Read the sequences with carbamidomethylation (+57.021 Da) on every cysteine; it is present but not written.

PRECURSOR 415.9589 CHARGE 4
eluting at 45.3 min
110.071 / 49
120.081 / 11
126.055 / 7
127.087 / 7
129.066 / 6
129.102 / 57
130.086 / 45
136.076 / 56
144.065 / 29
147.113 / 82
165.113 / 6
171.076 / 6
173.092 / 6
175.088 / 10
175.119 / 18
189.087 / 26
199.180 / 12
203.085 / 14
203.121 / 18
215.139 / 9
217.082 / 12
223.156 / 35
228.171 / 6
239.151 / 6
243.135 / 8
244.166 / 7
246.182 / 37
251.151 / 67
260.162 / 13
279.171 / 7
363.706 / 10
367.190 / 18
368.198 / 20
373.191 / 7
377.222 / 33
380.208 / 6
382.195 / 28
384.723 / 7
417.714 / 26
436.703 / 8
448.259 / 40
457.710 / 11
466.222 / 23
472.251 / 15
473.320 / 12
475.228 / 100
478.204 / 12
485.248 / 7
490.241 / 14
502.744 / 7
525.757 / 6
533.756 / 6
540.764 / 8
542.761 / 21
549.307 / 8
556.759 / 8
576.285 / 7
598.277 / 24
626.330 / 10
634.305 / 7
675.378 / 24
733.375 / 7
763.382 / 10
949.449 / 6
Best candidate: DTVRPGHADYTAMVK - 99%
Modifications: none; Chemical formula: C71H113N21O23S; Theoretical neutral mass: 1659.8039 Da; Precursor error: +1.6 ppm; Explained intensity: 60%; Protein's organism: Dehalobacter restrictus; Measured neutral mass: 1659.806 Da; Order not fixed by the main ion series: D1-T2, V3-R4, P5-G6
Assignments: 110.071 (Imm-H), 129.102 (y1-H2O), 130.086 (y1-NH3), 136.076 (Imm-Y), 147.113 (y1), 173.092 (internal TA), 189.087 (a2), 203.085 (internal AM), 217.082 (b2), 228.171 (y2-H2O), 246.182 (y2), 373.191 (b7-H2O 2+), 377.222 (y3), 382.195 (b7 2+), 417.714 (b8 2+), 448.259 (y4), 466.222 (b9-H2O 2+), 472.251 (b4), 475.228 (b9 2+), 478.204 (internal PGHAD), 549.307 (y5), 556.759 (b10 2+), 598.277 (b11-H2O 2+), 626.330 (b6), 763.382 (b7), 949.449 (b9)

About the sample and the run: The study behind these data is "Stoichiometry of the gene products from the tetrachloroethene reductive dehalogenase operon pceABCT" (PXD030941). Organism(s): Dehalobacter restrictus. The proteins underwent trypsin digestion. Recorded with HCD fragmentation (instrument: Orbitrap Exploris 480).